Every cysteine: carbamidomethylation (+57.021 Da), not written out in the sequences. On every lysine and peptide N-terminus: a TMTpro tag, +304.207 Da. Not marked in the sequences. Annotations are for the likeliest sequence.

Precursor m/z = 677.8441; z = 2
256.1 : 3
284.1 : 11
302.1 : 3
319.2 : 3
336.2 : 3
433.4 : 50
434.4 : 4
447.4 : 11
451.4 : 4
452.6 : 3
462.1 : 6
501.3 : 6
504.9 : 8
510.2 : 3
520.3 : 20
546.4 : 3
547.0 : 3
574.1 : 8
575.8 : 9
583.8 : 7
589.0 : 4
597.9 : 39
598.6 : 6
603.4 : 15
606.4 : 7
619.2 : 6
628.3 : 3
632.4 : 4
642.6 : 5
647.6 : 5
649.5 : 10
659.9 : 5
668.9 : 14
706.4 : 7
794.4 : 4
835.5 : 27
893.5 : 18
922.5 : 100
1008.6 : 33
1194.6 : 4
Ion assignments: 336.2 y2 +WM, 433.4 y3 +P, 520.3 y4 +S, 706.4 y5 +W, 649.5 b4, 835.5 b5 +W, 922.5 b6 +S, 319.2 y2-NH3, 668.9 precursor-H2O++, 434.4 y3 M+1
Match: STGVWSPWM (0.99)
Molecular formula: C57[13C]7H92N12[15N]2O16S; Theoretical neutral mass: 1353.6712 Da; Precursor mass error: +1.8 ppm; Explained intensity: 49%; Protein: Arylsulfatase B (Arsb, P50429); Location: 526-534; Species: Mus musculus; Observed mass: 1353.674 Da

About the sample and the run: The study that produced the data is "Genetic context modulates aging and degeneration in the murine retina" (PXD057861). The sample is from Mus musculus. Proteomics part of a multi-omics study of retinal aging across nine genetically diverse mouse strains (C57BL/6J, 129S1/SvImJ, NZO/HlLtJ, WSB/EiJ, CAST/EiJ, PWK/PhJ, NOD/ShiLtJ, A/J, BALB/cJ) at 4, 12 and 18+ months in both sexes. Retinal samples were randomized into TMTpro 16-plex multiplexes with a pooled carrier channel, so each run mixes strains and ages. Recorded for this sample: material: retina; mixed conditions: nine mouse strains at 4, 12 and 18 months, both sexes, plus pooled carrier channel. For digestion, trypsin was used. Fragmentation by CID; spectra measured on Orbitrap Eclipse. Expect fragment mass errors of up to 0.5 m/z.